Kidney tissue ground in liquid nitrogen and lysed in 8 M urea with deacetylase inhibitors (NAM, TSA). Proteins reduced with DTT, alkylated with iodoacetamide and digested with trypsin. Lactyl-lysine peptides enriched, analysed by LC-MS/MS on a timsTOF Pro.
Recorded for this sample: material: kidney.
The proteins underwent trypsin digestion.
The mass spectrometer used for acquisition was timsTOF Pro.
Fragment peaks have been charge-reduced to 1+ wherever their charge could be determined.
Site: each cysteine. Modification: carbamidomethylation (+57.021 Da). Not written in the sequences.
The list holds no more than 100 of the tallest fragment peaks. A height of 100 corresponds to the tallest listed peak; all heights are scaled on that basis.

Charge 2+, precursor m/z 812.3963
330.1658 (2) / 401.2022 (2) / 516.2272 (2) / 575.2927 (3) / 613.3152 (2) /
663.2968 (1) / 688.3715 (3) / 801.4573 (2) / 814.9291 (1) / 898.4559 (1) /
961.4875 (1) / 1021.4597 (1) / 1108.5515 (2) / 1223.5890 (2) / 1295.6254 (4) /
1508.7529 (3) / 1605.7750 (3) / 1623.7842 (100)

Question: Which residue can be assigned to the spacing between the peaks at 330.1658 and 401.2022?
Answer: Here the gap is 71.0364, a match for alanine (A) with its residue mass of 71.0371.

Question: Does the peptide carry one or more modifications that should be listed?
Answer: Yes. To report: hydroxyisobutyrylation on K2.

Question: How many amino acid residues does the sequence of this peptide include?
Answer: 13 residues.

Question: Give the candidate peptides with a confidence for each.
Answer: DK(hib)ADFCIIHYAGK (90%)

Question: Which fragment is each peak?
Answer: b2 = 330.1658; b3 = 401.2022; b4 = 516.2272; y5 = 575.2927; b5 = 663.2968; y6 = 688.3715; y7 = 801.4573; y8 = 961.4875; y9 = 1108.5515; y10 = 1223.5890; y12 = 1508.7529; parent = 1623.7842

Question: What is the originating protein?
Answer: Myosin-10 (Myh10, Q61879), residues 571 to 583 (not unique: other genes encoding it, 1).